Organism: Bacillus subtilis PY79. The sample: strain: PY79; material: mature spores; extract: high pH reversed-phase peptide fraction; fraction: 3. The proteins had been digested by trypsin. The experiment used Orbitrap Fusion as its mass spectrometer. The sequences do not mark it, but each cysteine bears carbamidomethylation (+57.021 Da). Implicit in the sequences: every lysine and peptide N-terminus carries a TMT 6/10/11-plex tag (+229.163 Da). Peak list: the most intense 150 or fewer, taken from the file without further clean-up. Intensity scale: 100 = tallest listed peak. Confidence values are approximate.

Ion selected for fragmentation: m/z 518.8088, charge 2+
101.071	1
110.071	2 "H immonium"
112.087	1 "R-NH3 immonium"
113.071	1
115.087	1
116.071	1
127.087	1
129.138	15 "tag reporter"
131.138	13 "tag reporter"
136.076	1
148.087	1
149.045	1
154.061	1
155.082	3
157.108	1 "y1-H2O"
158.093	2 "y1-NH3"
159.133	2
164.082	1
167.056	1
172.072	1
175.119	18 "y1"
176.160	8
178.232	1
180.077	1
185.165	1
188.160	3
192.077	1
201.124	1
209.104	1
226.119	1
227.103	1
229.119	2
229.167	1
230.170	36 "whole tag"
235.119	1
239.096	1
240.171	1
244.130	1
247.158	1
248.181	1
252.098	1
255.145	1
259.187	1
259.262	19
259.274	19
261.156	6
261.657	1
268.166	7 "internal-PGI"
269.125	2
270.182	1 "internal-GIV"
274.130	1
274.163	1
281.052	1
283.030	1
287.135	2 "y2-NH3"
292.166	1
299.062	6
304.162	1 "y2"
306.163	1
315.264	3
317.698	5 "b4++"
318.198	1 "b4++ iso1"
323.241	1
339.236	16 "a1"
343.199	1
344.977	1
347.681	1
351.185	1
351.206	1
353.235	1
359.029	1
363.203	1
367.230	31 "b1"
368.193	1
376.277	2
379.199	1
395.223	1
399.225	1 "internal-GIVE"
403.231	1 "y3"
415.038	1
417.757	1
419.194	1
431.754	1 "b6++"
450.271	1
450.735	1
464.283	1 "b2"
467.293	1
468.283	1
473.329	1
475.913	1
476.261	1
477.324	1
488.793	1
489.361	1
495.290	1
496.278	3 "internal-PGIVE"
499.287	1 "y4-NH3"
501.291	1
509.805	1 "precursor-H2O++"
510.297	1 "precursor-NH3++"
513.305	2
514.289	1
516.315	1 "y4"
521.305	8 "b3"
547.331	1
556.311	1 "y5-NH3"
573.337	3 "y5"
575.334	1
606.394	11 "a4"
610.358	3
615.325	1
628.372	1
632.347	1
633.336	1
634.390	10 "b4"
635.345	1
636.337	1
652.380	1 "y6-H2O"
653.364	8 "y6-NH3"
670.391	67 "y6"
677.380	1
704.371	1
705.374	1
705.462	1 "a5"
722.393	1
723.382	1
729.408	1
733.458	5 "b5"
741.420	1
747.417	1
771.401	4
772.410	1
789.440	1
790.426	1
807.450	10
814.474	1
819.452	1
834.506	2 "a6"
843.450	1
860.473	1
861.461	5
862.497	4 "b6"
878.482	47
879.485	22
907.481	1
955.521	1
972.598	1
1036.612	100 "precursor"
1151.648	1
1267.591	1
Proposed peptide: HPGIVER
Confidence: 99%
Close rivals: nothing close
Formula: C43[13C]4H78N13[15N]O12
Theoretical neutral mass: 1035.6028 Da
Cleavages seen: 6 of 6
Protein match: DNA-directed RNA polymerase subunit beta (rpoB, P37870)
Position in protein: 678-684
Protein's organism: Bacillus subtilis
Order not fixed by the main ion series: none